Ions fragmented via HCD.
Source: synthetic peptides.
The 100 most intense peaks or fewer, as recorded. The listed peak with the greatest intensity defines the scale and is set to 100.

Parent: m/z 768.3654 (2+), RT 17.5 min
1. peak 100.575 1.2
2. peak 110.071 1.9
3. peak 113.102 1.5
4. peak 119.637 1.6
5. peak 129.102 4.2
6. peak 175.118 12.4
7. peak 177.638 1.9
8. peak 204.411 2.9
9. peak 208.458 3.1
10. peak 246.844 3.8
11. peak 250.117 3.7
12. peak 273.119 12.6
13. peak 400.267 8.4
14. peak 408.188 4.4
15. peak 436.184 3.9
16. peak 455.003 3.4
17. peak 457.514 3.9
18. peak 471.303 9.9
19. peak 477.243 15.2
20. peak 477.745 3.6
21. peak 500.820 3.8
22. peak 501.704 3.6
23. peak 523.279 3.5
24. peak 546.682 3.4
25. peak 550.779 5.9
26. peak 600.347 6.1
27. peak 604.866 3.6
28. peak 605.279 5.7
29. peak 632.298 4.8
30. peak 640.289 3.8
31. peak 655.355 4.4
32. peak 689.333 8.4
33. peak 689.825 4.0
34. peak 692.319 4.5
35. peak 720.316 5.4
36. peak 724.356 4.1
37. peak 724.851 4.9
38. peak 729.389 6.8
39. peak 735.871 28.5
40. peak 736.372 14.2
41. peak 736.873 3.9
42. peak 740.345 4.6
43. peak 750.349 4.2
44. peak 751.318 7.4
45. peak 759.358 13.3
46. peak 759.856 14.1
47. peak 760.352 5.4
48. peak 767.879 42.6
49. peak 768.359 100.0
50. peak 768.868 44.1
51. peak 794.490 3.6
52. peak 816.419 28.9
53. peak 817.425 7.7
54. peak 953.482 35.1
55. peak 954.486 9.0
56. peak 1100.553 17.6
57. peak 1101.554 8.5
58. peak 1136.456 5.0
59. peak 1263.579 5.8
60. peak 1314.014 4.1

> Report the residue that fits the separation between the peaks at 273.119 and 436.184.
Here the gap is 163.065, a match for tyrosine (Y) with its residue mass of 163.063.

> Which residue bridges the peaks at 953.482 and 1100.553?
Difference 147.071, in line with phenylalanine (F) (residue mass 147.068).

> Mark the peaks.
175.118 → y1 +R
400.267 → y3 +PK
471.303 → y4 +A
600.347 → y5 +E
729.389 → y6 +E
816.419 → y7 +S
953.482 → y8 +H
477.243 → y8^2
1100.553 → y9 +F
550.779 → y9^2
689.333 → y11^2 +NY
724.851 → y12^2 +A
273.119 → b3 +SAN
436.184 → b4 +Y
720.316 → b6 +FH
1136.456 → b10
408.188 → a4
692.319 → a6
759.358 → prec-H2O^2
759.856 → prec-NH3^2
110.071 → immonium H
477.745 → y8^2 M+1
760.352 → prec-NH3^2 M+1
817.425 → y7 M+1
954.486 → y8 M+1
1101.554 → y9 M+1

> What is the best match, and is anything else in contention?
SANYFHSEEAPKR
Confidence: 99%
Not ruled out: none in contention

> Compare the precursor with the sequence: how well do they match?
The mass error is -0.1 ppm, as the calculated m/z is 768.3655.

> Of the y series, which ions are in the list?
y1, y3, y4, y5, y6, y7, y8, y9, y11 and y12.

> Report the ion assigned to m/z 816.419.
mz=816.419; ion=y7; description=the last 7 residues (SEEAPKR), charge 1+